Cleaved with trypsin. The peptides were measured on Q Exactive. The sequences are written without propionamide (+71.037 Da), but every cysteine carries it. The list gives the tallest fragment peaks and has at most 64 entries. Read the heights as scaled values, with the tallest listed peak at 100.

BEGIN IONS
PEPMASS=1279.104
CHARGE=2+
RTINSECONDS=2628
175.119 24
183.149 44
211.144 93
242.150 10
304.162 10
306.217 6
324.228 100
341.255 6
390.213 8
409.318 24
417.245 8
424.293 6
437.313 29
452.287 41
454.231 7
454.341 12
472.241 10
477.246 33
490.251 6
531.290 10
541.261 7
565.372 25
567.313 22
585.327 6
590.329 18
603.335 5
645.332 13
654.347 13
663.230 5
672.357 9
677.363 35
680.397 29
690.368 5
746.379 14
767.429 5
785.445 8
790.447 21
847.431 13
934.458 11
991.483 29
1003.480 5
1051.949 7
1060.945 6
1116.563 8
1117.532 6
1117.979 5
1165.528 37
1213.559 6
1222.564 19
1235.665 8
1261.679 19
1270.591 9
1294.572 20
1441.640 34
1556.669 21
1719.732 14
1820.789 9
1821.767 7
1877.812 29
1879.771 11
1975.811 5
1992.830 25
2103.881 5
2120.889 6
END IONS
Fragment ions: 175.119 [y1 +R], 304.162 [y2 +E], 417.245 [y3 +L], 531.290 [y4 +N], 645.332 [y5 +N], 746.379 [y6 +T], 847.431 [y7 +T], 934.458 [y8 +S], 991.483 [y9 +G], 1165.528 [y10 +C], 1294.572 [y11 +E], 1441.640 [y12 +F], 1556.669 [y13 +D], 1719.732 [y14 +Y], 1820.789 [y15 +T], 1877.812 [y16 +G], 1992.830 [y17 +N(deam)], 2120.889 [y18 +Q], 1060.945 [y18^2], 1222.564 [y21^2 +PLL], 211.144 [b2 +IP], 324.228 [b3 +L], 437.313 [b4 +L], 565.372 [b5 +Q], 680.397 [b6 +N(deam)], 1116.563 [b10], 1975.811 [y17-NH3], 1051.949 [y18-H2O^2], 1213.559 [y21-H2O^2], 306.217 [b3-H2O], 183.149 [a2], 409.318 [a4], 1270.591 [parent-NH3^2], 242.150 [int. LQ], 452.287 [int. PLLQ], 567.313 [int. PLLQN(deam)]
Rank 1: IPLLQN(deam)GTYDFECGSTTNNLER
Match confidence: very strong, 99%
PTMs: deamidation on N6; Theoretical neutral mass: 2556.1802 Da; Matched intensity: 74%; Bonds covered: 21 of 21; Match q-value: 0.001; Order taken from the database: none